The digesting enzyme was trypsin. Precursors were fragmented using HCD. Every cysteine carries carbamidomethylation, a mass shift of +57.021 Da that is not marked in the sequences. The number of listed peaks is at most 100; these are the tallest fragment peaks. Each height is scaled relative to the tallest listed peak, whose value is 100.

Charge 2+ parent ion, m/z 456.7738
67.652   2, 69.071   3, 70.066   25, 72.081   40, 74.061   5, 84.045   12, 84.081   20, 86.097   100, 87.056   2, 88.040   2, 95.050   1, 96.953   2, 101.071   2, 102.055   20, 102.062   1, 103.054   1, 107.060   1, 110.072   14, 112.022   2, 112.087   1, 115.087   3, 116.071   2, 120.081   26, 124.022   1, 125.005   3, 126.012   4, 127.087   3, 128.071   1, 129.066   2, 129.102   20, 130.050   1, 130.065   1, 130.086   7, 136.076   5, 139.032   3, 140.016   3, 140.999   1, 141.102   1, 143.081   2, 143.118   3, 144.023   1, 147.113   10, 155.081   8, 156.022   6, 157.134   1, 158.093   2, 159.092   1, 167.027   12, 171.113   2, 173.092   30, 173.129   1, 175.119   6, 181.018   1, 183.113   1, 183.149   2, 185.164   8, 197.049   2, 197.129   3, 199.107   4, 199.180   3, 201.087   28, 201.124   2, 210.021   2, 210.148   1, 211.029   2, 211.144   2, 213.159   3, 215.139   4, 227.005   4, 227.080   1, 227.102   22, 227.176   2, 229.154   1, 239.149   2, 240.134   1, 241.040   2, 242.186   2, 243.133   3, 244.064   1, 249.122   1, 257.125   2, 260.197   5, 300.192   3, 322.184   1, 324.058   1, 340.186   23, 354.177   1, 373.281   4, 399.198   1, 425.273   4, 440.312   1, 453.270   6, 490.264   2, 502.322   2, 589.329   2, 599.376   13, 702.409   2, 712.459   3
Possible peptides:
* AEIPELLK [confident, 99%]
Modifications: none
Formula: C42H73N9O13
Mass error: +0.3 ppm
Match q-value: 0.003
Peak identities: 70.066 (imm. P) | 84.045 (imm. E-H2O) | 84.081 (imm. K-NH3) | 86.097 (imm. L/I) | 102.055 (imm. E) | 129.102 (y1-H2O) | 130.086 (y1-NH3) | 147.113 (y1) | 173.092 (a2) | 201.087 (b2) | 242.186 (y2-H2O) | 260.197 (y2) | 300.192 (y5^2) | 340.186 (int EIP) | 373.281 (y3) | 453.270 (int IPEL) | 502.322 (y4) | 599.376 (y5) | 712.459 (y6)